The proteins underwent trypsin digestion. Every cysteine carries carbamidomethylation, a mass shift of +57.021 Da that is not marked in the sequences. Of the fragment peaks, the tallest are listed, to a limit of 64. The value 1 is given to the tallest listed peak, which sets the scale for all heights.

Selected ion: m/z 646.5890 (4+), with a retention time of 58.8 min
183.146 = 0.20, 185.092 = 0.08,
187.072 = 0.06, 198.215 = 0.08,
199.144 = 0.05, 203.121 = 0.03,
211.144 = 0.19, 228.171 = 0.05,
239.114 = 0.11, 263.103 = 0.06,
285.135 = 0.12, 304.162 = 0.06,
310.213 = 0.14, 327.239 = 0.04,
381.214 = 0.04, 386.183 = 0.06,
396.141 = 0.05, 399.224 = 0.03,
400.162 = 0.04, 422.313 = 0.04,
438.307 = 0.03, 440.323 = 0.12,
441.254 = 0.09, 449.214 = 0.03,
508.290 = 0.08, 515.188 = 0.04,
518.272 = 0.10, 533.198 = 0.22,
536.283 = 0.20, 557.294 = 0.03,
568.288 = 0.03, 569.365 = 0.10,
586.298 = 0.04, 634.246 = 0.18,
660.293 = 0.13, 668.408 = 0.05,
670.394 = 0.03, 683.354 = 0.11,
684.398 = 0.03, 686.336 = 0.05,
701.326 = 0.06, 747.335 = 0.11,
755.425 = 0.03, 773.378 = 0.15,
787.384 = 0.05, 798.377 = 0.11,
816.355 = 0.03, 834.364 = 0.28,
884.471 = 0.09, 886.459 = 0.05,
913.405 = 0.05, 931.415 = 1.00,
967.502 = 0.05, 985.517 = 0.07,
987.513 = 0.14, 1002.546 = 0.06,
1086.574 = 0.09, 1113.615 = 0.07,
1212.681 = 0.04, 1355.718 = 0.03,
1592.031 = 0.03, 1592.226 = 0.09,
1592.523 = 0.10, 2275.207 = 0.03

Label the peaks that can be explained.
y3 +FDD = 396.141, y4 +H = 533.198, y5 +T = 634.246, y6 +I = 747.335, y7 +S = 834.364, y8 +P = 931.415, b2 +VV = 199.144, b3 +K = 327.239, b4 +L = 440.323, b5 +E = 569.365, b6 +D = 684.398, b7 +A = 755.425, b8 +E = 884.471, b9 +T = 985.517, b10 +K = 1113.615, y4-18 = 515.188, y7-18 = 816.355, y8-18 = 913.405, b3-17 = 310.213, b4-18 = 422.313, b9-18 = 967.502, int. PS = 185.092, int. DA = 187.072, int. PI = 211.144, int. VK = 228.171, int. TH = 239.114, int. FD = 263.103, int. HF = 285.135, int. THF = 386.183, int. PSIT = 399.224, int. HFD = 400.162, int. KPIV = 438.307, int. PIVM = 441.254, int. PSITH = 536.283, int. PSITHF = 683.354

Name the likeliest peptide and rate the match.
VVKLEDAETKPIVMVPSITHFDD 0.99

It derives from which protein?
Pyruvate kinase (A0A3Q0KH21), residues 539 to 561.